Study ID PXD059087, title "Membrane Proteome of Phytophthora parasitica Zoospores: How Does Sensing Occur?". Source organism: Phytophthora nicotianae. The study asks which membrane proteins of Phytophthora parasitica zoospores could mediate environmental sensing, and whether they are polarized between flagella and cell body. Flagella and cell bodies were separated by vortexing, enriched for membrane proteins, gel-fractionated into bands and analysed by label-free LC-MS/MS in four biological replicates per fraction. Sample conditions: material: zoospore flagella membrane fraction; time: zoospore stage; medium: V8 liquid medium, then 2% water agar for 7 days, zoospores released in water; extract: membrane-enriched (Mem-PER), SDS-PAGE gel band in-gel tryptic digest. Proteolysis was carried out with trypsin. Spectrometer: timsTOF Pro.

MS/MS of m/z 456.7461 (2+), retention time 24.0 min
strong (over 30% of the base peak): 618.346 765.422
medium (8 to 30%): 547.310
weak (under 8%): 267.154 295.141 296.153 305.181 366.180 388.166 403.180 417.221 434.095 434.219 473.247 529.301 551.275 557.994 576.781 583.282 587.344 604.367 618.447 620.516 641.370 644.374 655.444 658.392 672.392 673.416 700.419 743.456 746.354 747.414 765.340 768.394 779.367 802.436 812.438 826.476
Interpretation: FFALEGTK
Confidence: almost certain, 99%
Runners-up: -
Formula: C44H65N9O12
Precursor mass error: +2.6 ppm
Backbone bonds with an ion: 5 of 7
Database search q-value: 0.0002
Source protein: GRB2-associated-binding protein 2 (AM587_10002036, W2N0N1)
Position in protein: 64-71
Taxon: Phytophthora nicotianae
Observed mass: 911.478 Da
Order not shown by the fragments: G6-K8
Fragment annotation: 267.154 [a2]; 295.141 [b2]; 305.181 [y3]; 366.180 [b3]; 434.219 [y4]; 529.301 [y5-H2O]; 547.310 [y5]; 618.346 [y6]; 747.414 [y7-H2O]; 765.422 [y7]